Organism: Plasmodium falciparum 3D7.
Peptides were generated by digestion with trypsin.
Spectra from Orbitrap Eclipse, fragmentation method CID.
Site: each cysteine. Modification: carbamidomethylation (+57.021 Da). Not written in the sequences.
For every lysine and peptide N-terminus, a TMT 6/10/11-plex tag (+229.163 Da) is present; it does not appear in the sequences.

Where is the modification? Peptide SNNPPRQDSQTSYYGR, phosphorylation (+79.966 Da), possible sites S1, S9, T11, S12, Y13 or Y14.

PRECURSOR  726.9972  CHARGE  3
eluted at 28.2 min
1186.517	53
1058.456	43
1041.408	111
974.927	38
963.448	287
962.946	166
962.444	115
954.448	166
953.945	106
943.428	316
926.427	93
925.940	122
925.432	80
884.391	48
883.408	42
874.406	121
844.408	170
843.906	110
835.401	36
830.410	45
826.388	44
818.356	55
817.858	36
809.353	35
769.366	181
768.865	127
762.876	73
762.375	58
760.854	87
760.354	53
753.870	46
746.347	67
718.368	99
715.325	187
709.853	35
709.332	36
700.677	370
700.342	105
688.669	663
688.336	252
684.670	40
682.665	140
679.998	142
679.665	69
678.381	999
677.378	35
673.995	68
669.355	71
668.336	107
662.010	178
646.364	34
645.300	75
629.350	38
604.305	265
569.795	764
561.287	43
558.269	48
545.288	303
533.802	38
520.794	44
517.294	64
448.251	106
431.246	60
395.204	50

Position of the modification: S9. Written out: SNNPPRQDS(ph)QTSYYGR. A modification at S9 accounts for y6 at 746.347 and y7 at 874.406, whereas one at T11 does not. The modification must be on S9, not on S12, to fit y5 at 645.300, y6 at 746.347 and y7 at 874.406. A fit to y5 at 645.300, y6 at 746.347 and y7 at 874.406 is obtained with S9 and not with Y13.

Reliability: 0.99
Fragment matches:
m/z 395.204: y3
m/z 431.246: b2
m/z 448.251: b6^2+
m/z 517.294: a3
m/z 545.288: b3
m/z 558.269: y4
m/z 561.287: b8-17^2+
m/z 569.795: b8^2+
m/z 604.305: b9-98^2+
m/z 645.300: y5
m/z 668.336: b10-98^2+
m/z 746.347: y6
m/z 762.375: b12-98^2+
m/z 762.876: b12-98^2+ M+1
m/z 768.865: y13-98^2+
m/z 769.366: y13-98^2+ M+1
m/z 817.858: y13^2+
m/z 818.356: y13^2+ M+1
m/z 843.906: b13-98^2+
m/z 844.408: b13-98^2+ M+1
m/z 874.406: y7
m/z 925.432: b14-98^2+
m/z 925.940: b14-98^2+ M+1
m/z 943.428: y8-98
m/z 953.945: b15-98^2+
m/z 954.448: b15-98^2+ M+1
m/z 1041.408: y8
m/z 1058.456: y9-98
m/z 1186.517: y10-98